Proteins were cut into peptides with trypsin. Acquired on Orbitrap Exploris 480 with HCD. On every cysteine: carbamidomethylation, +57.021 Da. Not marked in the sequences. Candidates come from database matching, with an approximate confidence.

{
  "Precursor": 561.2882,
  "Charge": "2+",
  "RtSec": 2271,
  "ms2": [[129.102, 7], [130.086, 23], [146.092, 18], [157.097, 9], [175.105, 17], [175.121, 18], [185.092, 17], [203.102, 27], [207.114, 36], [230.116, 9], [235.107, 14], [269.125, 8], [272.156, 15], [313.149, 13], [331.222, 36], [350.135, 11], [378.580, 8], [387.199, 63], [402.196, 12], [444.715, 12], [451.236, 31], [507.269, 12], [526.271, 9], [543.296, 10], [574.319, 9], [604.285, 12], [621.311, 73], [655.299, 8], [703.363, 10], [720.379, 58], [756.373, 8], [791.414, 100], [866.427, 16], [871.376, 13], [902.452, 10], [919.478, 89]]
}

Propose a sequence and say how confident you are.
TTQAVNNAFR (confidence 99%)

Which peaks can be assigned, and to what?
175.11 (a2), 175.12 (y1), 185.09 (b2-H2O), 203.10 (b2), 313.15 (b3-H2O), 402.20 (b4), 507.27 (y4), 604.29 (y5-NH3), 621.31 (y5), 703.36 (y6-NH3), 720.38 (y6), 791.41 (y7), 902.45 (y8-NH3), 919.48 (y8)

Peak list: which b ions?
b2 and b4.

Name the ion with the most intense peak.
Ion y7 is the peak at m/z 791.414: the last 7 residues (AVNNAFR), charge 1+.